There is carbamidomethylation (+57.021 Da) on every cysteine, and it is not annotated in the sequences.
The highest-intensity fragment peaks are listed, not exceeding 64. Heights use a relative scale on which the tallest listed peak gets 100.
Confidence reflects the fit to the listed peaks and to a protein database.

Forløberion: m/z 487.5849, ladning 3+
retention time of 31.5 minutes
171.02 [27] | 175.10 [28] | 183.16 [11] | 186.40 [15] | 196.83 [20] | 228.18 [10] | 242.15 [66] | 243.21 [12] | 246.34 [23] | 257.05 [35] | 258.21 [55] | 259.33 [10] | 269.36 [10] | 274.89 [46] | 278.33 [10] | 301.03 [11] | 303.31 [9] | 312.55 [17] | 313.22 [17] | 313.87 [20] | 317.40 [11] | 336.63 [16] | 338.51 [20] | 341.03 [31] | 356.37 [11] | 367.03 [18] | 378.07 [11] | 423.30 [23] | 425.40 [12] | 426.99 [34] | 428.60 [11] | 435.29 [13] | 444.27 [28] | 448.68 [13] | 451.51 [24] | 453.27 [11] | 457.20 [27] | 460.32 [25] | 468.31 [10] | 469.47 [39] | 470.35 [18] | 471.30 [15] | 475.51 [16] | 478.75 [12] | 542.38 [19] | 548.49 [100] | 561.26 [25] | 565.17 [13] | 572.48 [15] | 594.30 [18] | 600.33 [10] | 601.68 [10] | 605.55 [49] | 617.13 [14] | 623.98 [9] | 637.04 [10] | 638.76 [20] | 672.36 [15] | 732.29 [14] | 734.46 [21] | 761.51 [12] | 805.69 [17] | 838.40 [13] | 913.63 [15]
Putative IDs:
- VDVLDGQEGPLYR	almost certain, 99%
Modified residues: none
Molecular formula: C64H101N17O22
Calculated monoisotopic mass: 1459.7307 Da
Error: +1.5 ppm
Share of listed intensity explained: 25%
Bonds covered: 6 of 12
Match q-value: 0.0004
Order not shown by the fragments: V1-D2, V3-D5, G6-Q7, P10-Y12
Fragment assignments:
  175.10 y1
  548.49 y4
  274.89 y4++
  605.55 y5
  734.46 y6
  460.32 y8++
  623.98 y11++
  542.38 b5
  913.63 b9
  451.51 y3 or y8-H2O++

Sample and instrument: Species in the dataset: Acetobacterium wieringae and Anaerotignum neopropionicum DSM 3847. Cell pellets lysed in SDS buffer with sonication; 60 µg protein run shortly on SDS-PAGE, lane cut into four slices, reduced, alkylated, in-gel trypsin digested, C18 cleanup; nanoLC C18 reversed phase, LTQ-Orbitrap XL positive mode, data-dependent CID MS/MS, label-free quantitation. The sample: strain: Acetobacterium wieringae strain JM + Anaerotignum neopropionicum DSM 3847; material: cell pellet; treatment: carbon monoxide with 20 mM acetate; medium: basal medium with 1 mM formate, 0.1 g/L yeast extract, 20 mM acetate, CO/N2/CO2 (50:30:20) headspace; time: day 15; extract: SDS lysate, in-gel trypsin digest; fraction: gel slice 2. Proteolysis was carried out with trypsin. Fragment ions were generated by CID. Expect fragment mass errors of up to 0.5 m/z.